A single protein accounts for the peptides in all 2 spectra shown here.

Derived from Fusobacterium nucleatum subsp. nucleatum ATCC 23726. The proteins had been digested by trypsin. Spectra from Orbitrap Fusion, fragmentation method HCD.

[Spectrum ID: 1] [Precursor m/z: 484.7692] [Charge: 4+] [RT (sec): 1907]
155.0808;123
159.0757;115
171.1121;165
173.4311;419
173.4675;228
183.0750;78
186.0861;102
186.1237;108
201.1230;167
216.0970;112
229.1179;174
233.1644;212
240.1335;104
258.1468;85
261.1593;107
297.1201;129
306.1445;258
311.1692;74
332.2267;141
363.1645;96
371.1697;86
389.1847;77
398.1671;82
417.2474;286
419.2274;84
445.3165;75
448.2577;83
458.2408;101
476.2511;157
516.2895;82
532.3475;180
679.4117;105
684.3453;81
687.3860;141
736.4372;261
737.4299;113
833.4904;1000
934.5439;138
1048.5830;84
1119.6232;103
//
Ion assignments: 332.2267 y3, 445.3165 y4, 532.3475 y5, 679.4117 y6, 736.4372 y7, 833.4904 y8, 417.2474 y8++, 934.5439 y9, 1048.5830 y10, 1119.6232 y11, 171.1121 b2, 258.1468 b3, 476.2511 b5, 516.2895 y10-NH3++, 240.1335 b3-H2O, 311.1692 b4-H2O, 458.2408 b5-H2O, 448.2577 a5, 155.0808 int. PG, 159.0757 int. SA, 186.0861 int. AN, 186.1237 int. GK, 201.1230 int. IS, 216.0970 int. NT, 229.1179 int. VE, 233.1644 int. FI-CO, 261.1593 int. FI, 306.1445 int. SAF, 389.1847 int. PGFS, 419.2274 int. ISAF
Proposed peptide: GISAFIVEANTPGFSIGKK
Assignment confidence: 99%
Lower-ranked matches: none found

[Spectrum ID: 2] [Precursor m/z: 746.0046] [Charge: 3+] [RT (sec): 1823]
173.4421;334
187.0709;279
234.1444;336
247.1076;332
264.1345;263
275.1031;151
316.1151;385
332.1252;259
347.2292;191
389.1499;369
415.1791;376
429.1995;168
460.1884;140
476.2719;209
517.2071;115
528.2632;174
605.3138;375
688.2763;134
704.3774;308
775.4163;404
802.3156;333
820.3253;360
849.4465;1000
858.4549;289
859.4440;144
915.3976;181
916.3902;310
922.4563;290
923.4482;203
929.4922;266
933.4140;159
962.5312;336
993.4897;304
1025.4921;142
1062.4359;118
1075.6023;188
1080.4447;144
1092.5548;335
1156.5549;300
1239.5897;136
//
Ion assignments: 234.1444 y2, 347.2292 y3, 476.2719 y4, 605.3138 y5, 704.3774 y6, 775.4163 y7, 922.4563 y8, 993.4897 y9, 1156.5549 y10, 820.3253 b9, 933.4140 b10, 1080.4447 b11, 858.4549 y8-CH4SO, 929.4922 y9-CH4SO, 1092.5548 y10-CH4SO, 1239.5897 y11-CH4SO, 275.1031 b2-NH3, 332.1252 b3-NH3, 389.1499 b4-NH3, 460.1884 b5-NH3, 517.2071 b6-NH3, 688.2763 b8-H2O, 802.3156 b9-H2O, 915.3976 b10-H2O, 916.3902 b10-NH3, 1062.4359 b11-H2O, 264.1345 a2, 429.1995 int. AVEE
Proposed peptide: QYGGAGGDNLM[Oxidation]YAM[Oxidation]AVEELSK
Assignment confidence: 99%
Lower-ranked matches: none found

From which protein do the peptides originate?
Acyl-CoA dehydrogenase, C-terminal domain protein (bcd2, D5RDU9).

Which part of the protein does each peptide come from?
QYGGAGGDNLMYAMAVEELSK (58-78), GISAFIVEANTPGFSIGKK (182-200).

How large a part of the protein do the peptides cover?
The peptides include 40 of the 381 residues of the protein (10%).